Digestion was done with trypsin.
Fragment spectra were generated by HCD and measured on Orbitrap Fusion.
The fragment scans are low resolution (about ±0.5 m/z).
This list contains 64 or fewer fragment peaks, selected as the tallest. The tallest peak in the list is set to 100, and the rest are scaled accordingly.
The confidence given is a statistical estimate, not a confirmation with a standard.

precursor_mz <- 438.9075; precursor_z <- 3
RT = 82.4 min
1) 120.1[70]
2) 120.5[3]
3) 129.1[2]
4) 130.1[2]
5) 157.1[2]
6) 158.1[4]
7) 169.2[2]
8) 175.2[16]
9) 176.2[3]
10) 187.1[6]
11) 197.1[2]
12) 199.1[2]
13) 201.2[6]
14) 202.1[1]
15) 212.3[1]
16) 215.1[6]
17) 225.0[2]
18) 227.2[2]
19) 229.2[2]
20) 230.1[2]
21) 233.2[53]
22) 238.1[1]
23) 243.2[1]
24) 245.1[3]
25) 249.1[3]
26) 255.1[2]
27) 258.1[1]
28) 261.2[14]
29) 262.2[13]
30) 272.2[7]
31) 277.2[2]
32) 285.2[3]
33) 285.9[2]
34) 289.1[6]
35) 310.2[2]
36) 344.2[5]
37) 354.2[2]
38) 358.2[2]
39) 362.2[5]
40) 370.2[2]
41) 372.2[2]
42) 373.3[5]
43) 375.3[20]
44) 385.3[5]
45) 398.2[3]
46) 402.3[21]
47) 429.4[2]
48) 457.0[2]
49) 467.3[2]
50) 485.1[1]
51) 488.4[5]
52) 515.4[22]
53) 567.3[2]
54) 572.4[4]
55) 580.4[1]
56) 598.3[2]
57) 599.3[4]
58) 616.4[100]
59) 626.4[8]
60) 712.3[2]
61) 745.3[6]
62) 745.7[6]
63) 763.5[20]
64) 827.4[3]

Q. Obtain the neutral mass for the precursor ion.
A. First m/z − 1.00728, then × 3: 1313.701 Da.

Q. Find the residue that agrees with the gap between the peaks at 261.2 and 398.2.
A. Gap of 137.0 observed, consistent with residue mass 137.1 for histidine (H).

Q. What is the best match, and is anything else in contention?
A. LFHSINDLISR
Confidence: very high, 99%

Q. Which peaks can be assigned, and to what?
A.
  120.1 immonium F
  233.2 a2
  375.3 y3
  175.2 y1
  261.2 b2
  262.2 y2
  488.4 y4
  158.1 y1-NH3
  398.2 b3
  827.4 b7
  157.1 y1-H2O
  467.3 b4-H2O
  370.2 a3

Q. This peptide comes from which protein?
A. Ion transport domain-containing protein (AB1Y20_016059, A0AB34JZJ7), residues 769 to 779.